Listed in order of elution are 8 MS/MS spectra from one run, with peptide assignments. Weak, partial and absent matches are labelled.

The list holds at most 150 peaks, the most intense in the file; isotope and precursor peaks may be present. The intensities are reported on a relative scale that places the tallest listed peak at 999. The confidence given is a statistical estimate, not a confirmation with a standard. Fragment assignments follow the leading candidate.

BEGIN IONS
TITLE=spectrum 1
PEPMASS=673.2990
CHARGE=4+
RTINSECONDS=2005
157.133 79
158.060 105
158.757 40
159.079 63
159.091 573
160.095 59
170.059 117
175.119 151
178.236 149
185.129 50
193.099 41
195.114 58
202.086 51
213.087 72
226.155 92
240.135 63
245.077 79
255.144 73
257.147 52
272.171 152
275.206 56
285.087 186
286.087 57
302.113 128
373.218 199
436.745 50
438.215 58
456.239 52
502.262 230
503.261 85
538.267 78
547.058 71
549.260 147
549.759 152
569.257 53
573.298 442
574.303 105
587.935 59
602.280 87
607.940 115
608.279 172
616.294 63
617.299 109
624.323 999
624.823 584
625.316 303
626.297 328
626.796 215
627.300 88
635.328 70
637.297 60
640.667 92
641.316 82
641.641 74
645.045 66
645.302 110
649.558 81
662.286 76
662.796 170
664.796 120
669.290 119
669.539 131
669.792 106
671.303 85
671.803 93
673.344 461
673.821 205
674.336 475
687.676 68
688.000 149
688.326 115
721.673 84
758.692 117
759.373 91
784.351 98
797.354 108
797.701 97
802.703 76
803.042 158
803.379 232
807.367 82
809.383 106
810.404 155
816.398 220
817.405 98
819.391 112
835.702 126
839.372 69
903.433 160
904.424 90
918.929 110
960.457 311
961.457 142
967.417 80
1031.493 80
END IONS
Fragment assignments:
175.119  y1 +R
272.171  y2 +P
373.218  y3 +T
502.262  y4 +E
573.298  y5 +A
759.373  y6 +W
816.398  y7 +G
903.433  y8 +S
960.457  y9 +G
549.260  y10 2+ +H
626.297  y12 2+ +PG
967.417  y17 2+
302.113  b2 +WD
255.144  y2-NH3
569.257  y11-NH3 2+
617.299  y12-H2O 2+
671.303  b11-H3PO4 2+
159.091  imm. W
160.095  imm. W isotope
503.261  y4 isotope
549.759  y10 2+ isotope
574.303  y5 isotope
626.796  y12 2+ isotope
627.300  y12 2+ 2nd isotope
671.803  b11-H3PO4 2+ isotope
817.405  y7 isotope
961.457  y9 isotope
Proposed peptide: WDETPKTERDT[Phospho]PGHGSGWAETPR
Est. probability: 65%
Other contenders: WDET[Phospho]PKTERDTPGHGSGWAETPR (20%); WDETPKT[Phospho]ERDTPGHGSGWAETPR (15%)
The peaks do not settle the modification site.

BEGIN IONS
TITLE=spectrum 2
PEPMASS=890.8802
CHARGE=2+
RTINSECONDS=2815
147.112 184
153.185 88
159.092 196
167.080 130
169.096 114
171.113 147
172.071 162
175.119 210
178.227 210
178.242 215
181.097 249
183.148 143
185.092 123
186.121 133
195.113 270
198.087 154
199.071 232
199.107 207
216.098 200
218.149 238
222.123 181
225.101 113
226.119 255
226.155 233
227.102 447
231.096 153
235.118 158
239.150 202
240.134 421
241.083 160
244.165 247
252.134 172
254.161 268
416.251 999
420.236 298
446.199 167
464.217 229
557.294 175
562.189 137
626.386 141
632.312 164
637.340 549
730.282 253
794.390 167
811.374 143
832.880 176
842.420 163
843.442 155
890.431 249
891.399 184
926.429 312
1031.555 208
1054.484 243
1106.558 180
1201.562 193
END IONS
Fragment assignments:
175.119  y1 +R
637.340  y5
926.429  y8 +SSD
1054.484  y9 +Q
1201.562  y10 +F
199.071  b2 +[Gln->pyro-Glu]-QS
562.189  b5-H2O
Proposed peptide: [Gln->pyro-Glu]-QSS[Phospho]LTFQSSDPEHVR
Est. probability: 55%
Other contenders: [Gln->pyro-Glu]-QSSLT[Phospho]FQSSDPEHVR (25%); [Gln->pyro-Glu]-QS[Phospho]SLTFQSSDPEHVR (10%)
The peaks do not settle the modification site.

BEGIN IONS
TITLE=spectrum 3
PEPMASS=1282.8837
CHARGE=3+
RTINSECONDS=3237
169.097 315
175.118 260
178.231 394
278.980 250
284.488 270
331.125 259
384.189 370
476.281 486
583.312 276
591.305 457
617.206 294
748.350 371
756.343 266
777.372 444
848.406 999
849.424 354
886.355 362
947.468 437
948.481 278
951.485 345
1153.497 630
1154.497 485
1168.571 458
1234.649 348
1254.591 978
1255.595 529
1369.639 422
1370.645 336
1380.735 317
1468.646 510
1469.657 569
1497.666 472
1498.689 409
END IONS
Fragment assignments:
175.118  y1 +R
476.281  y4 +TLS
591.305  y5 +D
777.372  y7 +AD
848.406  y8 +A
947.468  y9 +V
1254.591  y12 +SGY
1369.639  y13 +D
1497.666  y15 +GA
583.312  b6
1468.646  b14
169.097  internal PA
331.125  internal GADS
1255.595  y12 isotope
1370.645  y13 isotope
1469.657  b14 isotope
Proposed peptide: LSDPAVC[Carbamidomethyl]GDRQPGDPS[Phospho]NTSAEDGADSGYVAADDTLSR
Est. probability: 35%
Other contenders: LSDPAVC[Carbamidomethyl]GDRQPGDPSNTS[Phospho]AEDGADSGYVAADDTLSR (35%); LSDPAVC[Carbamidomethyl]GDRQPGDPSNT[Phospho]SAEDGADSGYVAADDTLSR (20%)
The peaks do not settle the modification site.

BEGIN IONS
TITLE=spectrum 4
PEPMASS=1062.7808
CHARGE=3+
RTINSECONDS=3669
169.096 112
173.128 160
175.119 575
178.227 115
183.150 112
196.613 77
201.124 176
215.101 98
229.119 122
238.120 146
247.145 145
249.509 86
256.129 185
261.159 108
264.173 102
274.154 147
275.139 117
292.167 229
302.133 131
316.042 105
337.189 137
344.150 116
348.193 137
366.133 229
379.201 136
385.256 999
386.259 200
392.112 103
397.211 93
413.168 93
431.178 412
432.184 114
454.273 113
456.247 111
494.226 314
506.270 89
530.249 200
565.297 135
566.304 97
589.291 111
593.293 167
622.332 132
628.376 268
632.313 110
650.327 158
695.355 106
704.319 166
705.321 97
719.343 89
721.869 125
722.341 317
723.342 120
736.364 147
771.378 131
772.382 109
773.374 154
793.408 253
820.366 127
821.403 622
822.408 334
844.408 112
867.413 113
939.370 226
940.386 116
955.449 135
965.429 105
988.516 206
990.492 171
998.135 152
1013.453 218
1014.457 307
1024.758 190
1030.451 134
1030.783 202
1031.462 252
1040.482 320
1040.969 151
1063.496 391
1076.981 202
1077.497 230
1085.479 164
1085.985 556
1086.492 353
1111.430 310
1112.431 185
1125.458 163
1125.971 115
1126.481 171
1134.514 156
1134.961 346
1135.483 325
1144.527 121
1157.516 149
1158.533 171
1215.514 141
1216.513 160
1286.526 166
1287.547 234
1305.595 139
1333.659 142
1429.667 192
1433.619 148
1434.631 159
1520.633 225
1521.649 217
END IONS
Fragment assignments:
175.119  y1 +R
385.256  y3 +PL
292.167  b2 +KY
379.201  b3 +S
494.226  b4 +D
593.293  b5 +V
722.341  b6 +E
821.403  b7 +V
1333.659  b13
454.273  y4-H3PO4
939.370  y8-H3PO4
1111.430  y10-H3PO4
274.154  b2-H2O
275.139  b2-NH3
704.319  b6-H2O
530.249  b10-NH3 2+
844.408  b16-NH3 2+
264.173  a2
565.297  a5
793.408  a7
238.120  internal PAS-H2O
256.129  internal PAS
302.133  internal SDV
397.211  internal EVPA
431.178  internal SDVE
456.247  internal PASVT
386.259  y3 isotope
432.184  internal SDVE isotope
566.304  a5 isotope
705.321  b6-H2O isotope
723.342  b6 isotope
822.408  b7 isotope
1112.431  y10-H3PO4 isotope
Proposed peptide: KYSDVEVPASVTGHSFASDGDS[Phospho]GTC[Carbamidomethyl]S[Phospho]PLR
Est. probability: 40%
Other contenders: KYSDVEVPASVTGHSFASDGDSGT[Phospho]C[Carbamidomethyl]S[Phospho]PLR (30%); KYSDVEVPASVTGHSFASDGDS[Phospho]GT[Phospho]C[Carbamidomethyl]SPLR (10%); none of these (20%)
The peaks do not settle the modification site.

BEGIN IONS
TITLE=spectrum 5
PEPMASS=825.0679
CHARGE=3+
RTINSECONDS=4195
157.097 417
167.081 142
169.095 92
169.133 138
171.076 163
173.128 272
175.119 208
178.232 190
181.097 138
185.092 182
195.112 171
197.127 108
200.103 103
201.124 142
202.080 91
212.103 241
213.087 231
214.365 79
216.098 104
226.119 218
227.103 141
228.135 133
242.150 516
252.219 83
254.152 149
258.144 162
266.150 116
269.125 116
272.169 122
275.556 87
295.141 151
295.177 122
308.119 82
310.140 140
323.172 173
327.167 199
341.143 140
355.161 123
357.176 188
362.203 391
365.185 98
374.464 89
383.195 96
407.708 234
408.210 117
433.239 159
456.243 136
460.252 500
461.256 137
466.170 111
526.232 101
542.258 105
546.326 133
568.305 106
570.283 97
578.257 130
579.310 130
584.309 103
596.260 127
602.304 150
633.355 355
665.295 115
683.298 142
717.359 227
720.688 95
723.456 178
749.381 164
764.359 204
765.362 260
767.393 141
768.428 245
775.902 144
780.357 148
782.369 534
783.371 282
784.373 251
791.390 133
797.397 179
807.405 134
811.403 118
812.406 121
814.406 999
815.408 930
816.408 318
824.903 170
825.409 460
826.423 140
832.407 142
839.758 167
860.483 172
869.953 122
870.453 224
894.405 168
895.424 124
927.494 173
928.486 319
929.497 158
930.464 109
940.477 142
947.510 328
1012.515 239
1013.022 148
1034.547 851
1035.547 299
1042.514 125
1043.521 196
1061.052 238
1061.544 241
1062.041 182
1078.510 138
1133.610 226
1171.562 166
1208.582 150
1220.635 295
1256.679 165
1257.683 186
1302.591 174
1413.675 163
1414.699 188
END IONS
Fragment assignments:
362.203  y3 +SQK
433.239  y4 +A
546.326  y5 +L
633.355  y6 +S
860.483  y8 +NL
947.510  y9 +S
1034.547  y10 +S
1133.610  y11 +V
1220.635  y12 +S
242.150  b2 +LQ
894.405  b8
258.144  y2-NH3
602.304  y12-NH3 2+
1171.562  y23-H2O 2+
568.305  b6-H3PO4
466.170  internal QLGS[Phospho]
1035.547  y10 isotope
Proposed peptide: LQLGS[Phospho]SLDSSNASVSSNLSLASQK
Est. probability: 35%
Other contenders: LQLGSS[Phospho]LDSSNASVSSNLSLASQK (25%); LQLGSSLDSS[Phospho]NASVSSNLSLASQK (15%); LQLGSSLDS[Phospho]SNASVSSNLSLASQK (15%)
The peaks do not settle the modification site.

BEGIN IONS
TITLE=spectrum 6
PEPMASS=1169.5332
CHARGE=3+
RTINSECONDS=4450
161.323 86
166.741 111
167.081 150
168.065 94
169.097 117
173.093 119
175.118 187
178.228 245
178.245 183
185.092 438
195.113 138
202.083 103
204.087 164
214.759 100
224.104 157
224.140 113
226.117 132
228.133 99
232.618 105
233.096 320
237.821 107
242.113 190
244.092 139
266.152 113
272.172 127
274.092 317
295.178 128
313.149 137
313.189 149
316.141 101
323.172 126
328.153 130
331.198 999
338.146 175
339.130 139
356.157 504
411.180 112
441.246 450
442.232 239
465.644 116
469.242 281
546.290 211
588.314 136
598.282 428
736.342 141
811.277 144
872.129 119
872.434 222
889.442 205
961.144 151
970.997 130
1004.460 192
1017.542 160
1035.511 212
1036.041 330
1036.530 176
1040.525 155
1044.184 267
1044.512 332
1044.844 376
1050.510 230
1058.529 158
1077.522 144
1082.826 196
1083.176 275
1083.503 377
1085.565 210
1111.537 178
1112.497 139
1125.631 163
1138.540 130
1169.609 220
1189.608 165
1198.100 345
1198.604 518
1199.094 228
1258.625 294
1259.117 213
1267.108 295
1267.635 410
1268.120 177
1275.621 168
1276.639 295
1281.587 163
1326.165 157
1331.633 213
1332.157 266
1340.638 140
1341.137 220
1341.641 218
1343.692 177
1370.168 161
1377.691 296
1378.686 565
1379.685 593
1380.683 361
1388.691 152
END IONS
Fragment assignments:
331.198  y3 +PSK
546.290  y5 +SQ
889.442  y8 +QSQ
1004.460  y9 +D
1275.621  y12 +SAL
1388.691  y13 +L
970.997  y18 2+
1035.511  y19 2+ +E
1198.100  y22 2+ +PEV
1281.587  y23 2+ +S[Phospho]
313.189  y3-H2O
441.246  y4-H2O
442.232  y4-NH3
1189.608  y22-NH3 2+
1340.638  y25-H3PO4 2+
233.096  a2
224.104  internal PGS-H2O
242.113  internal PGS
313.149  internal SQP
356.157  internal PGSN
598.282  internal PGSNIE
1198.604  y22 2+ isotope
1341.137  y25-H3PO4 2+ isotope
1341.641  y25-H3PO4 2+ 2nd isotope
Proposed peptide: EMPGSNIESS[Phospho]PEVEERPAVLSALDQSQSQPSK
Est. probability: 70%
Other contenders: EMPGSNIES[Phospho]SPEVEERPAVLSALDQSQSQPSK (15%); EMPGS[Phospho]NIESSPEVEERPAVLSALDQSQSQPSK (5%)
The peaks do not settle the modification site.

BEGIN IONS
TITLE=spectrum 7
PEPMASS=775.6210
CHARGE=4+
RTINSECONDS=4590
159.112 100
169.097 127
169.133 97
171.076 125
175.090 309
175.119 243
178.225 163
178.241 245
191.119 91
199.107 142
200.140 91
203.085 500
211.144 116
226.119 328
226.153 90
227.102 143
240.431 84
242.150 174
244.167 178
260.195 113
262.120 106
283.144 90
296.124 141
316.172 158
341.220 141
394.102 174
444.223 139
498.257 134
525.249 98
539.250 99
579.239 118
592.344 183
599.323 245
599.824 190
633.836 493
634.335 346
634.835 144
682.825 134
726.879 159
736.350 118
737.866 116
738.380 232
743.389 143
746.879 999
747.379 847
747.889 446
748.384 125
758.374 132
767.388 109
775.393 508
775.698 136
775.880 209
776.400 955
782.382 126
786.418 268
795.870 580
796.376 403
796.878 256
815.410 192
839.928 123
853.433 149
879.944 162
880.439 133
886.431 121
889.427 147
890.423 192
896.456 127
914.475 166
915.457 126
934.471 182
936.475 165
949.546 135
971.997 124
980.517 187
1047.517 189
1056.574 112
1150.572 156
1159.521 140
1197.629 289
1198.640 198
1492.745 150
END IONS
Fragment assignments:
260.195  y2 +LK
592.344  y5 +FAN
1197.629  y11
599.323  y11 2+
682.825  y12 2+ +S[Phospho]
795.870  y14 2+ +PE
203.085  b2 +MA
316.172  b3 +I
444.223  b4 +Q
786.418  b7 +VDK
1047.517  b9 +FN
633.836  y12-H3PO4 2+
1492.745  y14-H3PO4
746.879  y14-H3PO4 2+
839.928  y16-H3PO4 2+
915.457  b8-H2O
175.090  a2
341.220  internal IQV
394.102  internal PES[Phospho]
599.824  y11 2+ isotope
634.335  y12-H3PO4 2+ isotope
634.835  y12-H3PO4 2+ 2nd isotope
747.379  y14-H3PO4 2+ isotope
796.376  y14 2+ isotope
796.878  y14 2+ 2nd isotope
1198.640  y11 isotope
Proposed peptide: MAIQVDKFNFESVPES[Phospho]PGEKGHFANLK
Est. probability: 90%
Other contenders: none found

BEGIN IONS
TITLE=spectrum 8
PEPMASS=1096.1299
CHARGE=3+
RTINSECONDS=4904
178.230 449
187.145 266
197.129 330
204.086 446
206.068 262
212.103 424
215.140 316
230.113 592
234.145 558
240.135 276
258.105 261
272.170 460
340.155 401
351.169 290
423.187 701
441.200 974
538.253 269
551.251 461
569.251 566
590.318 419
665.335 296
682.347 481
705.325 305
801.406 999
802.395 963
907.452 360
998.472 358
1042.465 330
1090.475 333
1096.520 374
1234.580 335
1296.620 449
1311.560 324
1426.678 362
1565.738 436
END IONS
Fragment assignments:
234.145  y2 +SK
590.318  y6
801.406  y8 +PN
1090.475  y20 2+
340.155  b3 +[Gln->pyro-Glu]-QDI
441.200  b4 +T
569.251  b5 +Q
682.347  b6 +L
423.187  b4-H2O
551.251  b5-H2O
1565.738  b14-H3PO4
187.145  internal IT-CO
197.129  internal IT-H2O
212.103  internal PN
215.140  internal IT
230.113  internal TQ
Proposed peptide: [Gln->pyro-Glu]-QDITQLEES[Phospho]IRADTPS[Phospho]GDEQEPNGALDSK
Est. probability: 50%
Other contenders: [Gln->pyro-Glu]-QDITQLEES[Phospho]IRADT[Phospho]PSGDEQEPNGALDSK (20%); [Gln->pyro-Glu]-QDITQLEESIRADT[Phospho]PS[Phospho]GDEQEPNGALDSK (20%)
The peaks do not settle the modification site.

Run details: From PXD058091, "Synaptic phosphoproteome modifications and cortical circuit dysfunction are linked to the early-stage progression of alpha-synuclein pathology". Source organism: Mus musculus. Digestion: trypsin. Spectra from Orbitrap Fusion Lumos, fragmentation method HCD.